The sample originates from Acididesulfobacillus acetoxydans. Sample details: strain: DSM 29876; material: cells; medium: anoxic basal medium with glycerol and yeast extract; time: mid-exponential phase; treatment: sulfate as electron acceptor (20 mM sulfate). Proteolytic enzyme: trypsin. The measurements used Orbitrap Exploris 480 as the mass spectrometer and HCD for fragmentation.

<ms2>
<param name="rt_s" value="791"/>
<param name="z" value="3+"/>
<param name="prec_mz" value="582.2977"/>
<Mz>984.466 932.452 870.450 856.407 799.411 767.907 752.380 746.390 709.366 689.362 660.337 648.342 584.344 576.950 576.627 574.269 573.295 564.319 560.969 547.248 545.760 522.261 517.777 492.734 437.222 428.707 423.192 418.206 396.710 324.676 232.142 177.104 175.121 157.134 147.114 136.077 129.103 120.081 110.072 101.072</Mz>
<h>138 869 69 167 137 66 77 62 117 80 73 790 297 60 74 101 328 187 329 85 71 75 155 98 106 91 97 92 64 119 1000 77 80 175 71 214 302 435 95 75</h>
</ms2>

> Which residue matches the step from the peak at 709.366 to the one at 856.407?
Gap 147.041: methionine (M) with oxidation, residue mass 147.035.

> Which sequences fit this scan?
FGYKNVM(+15.99)QIPKM(+15.99)EK, probability 99%

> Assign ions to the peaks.
648.34 -> y5, 120.08 -> F immonium, 560.97 -> prec-CH4SO+++, 129.10 -> y1-H2O, 584.34 -> y5-CH4SO, 136.08 -> Y immonium, 856.41 -> b7, 984.47 -> b8, 799.41 -> y13++, 324.68 -> y5++, 709.37 -> b6, 492.73 -> b8++, 423.19 -> y3, 428.71 -> b7++, 689.36 -> y11++, 177.10 -> a2, 101.07 -> Q immonium, 576.63 -> prec-NH3+++, 147.11 -> y1
Apparently also in the isolation window: EFARLEADGR, charge 2, m/z 582.30; its peaks: 175.12 -> y1, 232.14 -> y2, 418.21 -> y4, 547.25 -> y5, 660.34 -> y6, 746.39 -> b6, 932.45 -> b8